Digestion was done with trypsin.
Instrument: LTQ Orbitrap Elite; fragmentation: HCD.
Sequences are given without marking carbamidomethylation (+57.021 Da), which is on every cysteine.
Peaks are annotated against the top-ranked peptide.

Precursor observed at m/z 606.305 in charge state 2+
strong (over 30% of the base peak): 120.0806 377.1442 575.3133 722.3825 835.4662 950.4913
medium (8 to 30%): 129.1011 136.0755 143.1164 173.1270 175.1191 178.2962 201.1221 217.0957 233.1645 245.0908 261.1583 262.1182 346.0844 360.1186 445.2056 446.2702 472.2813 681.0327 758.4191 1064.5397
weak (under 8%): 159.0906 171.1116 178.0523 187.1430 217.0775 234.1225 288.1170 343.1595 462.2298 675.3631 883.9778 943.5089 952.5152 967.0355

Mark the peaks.
m/z 175.12: y1 +R
m/z 446.27: y4 +SAL
m/z 575.31: y5 +E
m/z 722.38: y6 +F
m/z 835.47: y7 +L
m/z 950.49: y8 +D
m/z 1064.54: y9 +N
m/z 262.12: b2 +FN
m/z 377.14: b3 +D
m/z 245.09: b2-17
m/z 360.12: b3-17
m/z 234.12: a2
m/z 233.16: internal LF-28
m/z 261.16: internal LF
m/z 288.12: internal ESA
m/z 343.16: internal NDL
m/z 120.08: imm F

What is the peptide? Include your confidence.
FNDLFESALR
Confidence: firm, 99%

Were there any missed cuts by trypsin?
No missed cleavages.

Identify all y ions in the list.
y1, y4, y5, y6, y7, y8 and y9.

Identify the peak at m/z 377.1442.
The signal at m/z 377.1442 is annotated b3: the first 3 residues (FND), charge 1+.

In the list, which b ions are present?
b2 and b3.